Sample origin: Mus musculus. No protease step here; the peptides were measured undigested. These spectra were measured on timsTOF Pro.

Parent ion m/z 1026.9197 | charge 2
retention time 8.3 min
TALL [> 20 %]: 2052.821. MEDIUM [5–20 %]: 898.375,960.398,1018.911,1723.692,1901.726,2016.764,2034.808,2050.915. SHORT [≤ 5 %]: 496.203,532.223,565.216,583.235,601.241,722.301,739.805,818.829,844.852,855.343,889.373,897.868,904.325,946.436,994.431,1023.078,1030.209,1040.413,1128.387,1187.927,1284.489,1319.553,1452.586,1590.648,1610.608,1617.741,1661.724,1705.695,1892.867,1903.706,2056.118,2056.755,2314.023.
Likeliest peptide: EEAPSSPAEDEHNQNGNLD
Probability: 0.90
Modified residues: none | Elemental formula: C81H121N25O38 | Theoretical neutral mass: 2051.8304 Da | Error: -2.7 ppm | Protein's organism: Mus musculus
Fragment matches: 532.223 is y5; 1040.413 is y9; 1284.489 is y11 +ED; 1452.586 is y13 +PA; 1723.692 is y16 +PSS; 897.868 is y17 2+ +A; 601.241 is b6; 898.375 is b9 +PAE; 960.398 is b18 2+; 1705.695 is y16-H2O; 889.373 is y17-NH3 2+; 496.203 is b5-H2O; 583.235 is b6-H2O; 2052.821 is precursor